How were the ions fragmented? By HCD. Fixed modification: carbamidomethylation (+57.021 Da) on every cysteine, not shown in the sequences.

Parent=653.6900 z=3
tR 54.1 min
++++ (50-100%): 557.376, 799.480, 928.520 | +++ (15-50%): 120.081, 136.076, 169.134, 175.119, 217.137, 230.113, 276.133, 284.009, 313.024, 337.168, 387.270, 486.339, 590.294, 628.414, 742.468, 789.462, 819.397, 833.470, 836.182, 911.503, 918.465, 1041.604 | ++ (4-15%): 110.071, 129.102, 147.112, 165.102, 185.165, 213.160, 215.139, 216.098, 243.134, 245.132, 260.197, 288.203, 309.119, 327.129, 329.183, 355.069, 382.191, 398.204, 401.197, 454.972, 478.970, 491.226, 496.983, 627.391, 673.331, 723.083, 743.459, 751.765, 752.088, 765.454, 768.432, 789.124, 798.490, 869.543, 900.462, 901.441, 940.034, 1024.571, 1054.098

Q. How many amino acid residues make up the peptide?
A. Peptide length = 18 residues.

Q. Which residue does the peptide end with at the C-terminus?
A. Arginine, R.

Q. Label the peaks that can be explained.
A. 175.12 is y1 +R, 288.20 is y2 +L, 387.27 is y3 +V, 486.34 is y4 +V, 557.38 is y5 +A, 628.41 is y6 +A, 799.48 is y8 +GN, 928.52 is y9 +E, 1041.60 is y10 +I, 276.13 is b2 +FQ, 491.23 is b4 +SQ, 590.29 is b5 +V, 819.40 is b7 +TQ, 918.47 is b8 +V, 911.50 is y9-NH3, 1024.57 is y10-NH3, 833.47 is y16-H2O 2+, 673.33 is b6-H2O, 900.46 is b8-H2O, 901.44 is b8-NH3, 185.17 is int(VI-CO), 213.16 is int(VI), 215.14 is int(IE-CO), 216.10 is int(QS), 230.11 is int(TQ), 243.13 is int(IE), 329.18 is int(QVT), 120.08 is Imm-F

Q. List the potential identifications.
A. FQSQVTQVIEGNAAVVLR 99%